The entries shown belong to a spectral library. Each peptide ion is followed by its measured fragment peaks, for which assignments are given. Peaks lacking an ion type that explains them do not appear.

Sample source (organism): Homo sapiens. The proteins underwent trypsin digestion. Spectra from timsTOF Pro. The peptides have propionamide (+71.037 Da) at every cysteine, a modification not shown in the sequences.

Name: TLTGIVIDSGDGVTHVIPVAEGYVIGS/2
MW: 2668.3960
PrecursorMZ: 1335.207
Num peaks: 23
375.224 87 y4
397.207 73 int. PVAE
486.299 125 b5
567.354 124 b6-H2O
585.358 267 b6
595.306 148 y6
617.294 129 int. PVAEGY
680.432 73 b7-H2O
698.444 219 b7
724.356 120 y7
795.390 234 y8
813.479 167 b8
991.514 999 y10
1104.599 83 y11
1148.092 198 b23++
1177.606 81 y24++
1197.634 478 b24++
1245.171 74 b25-H2O++
1254.187 267 b25++
1282.686 199 b26++
1326.188 83 prec-H2O++
1326.692 204 prec-NH3++
1678.914 84 b17
Est. probability: 0.99

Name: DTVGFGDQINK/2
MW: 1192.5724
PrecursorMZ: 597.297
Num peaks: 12
298.141 113 b3-H2O
301.112 70 int. GDQ
373.173 121 b4
484.286 52 y4-H2O
502.303 78 y4
520.239 59 b5
617.336 83 y5
674.347 630 y6
821.416 216 y7
861.417 106 y8-NH3
878.435 999 y8
977.503 193 y9
Est. probability: 0.99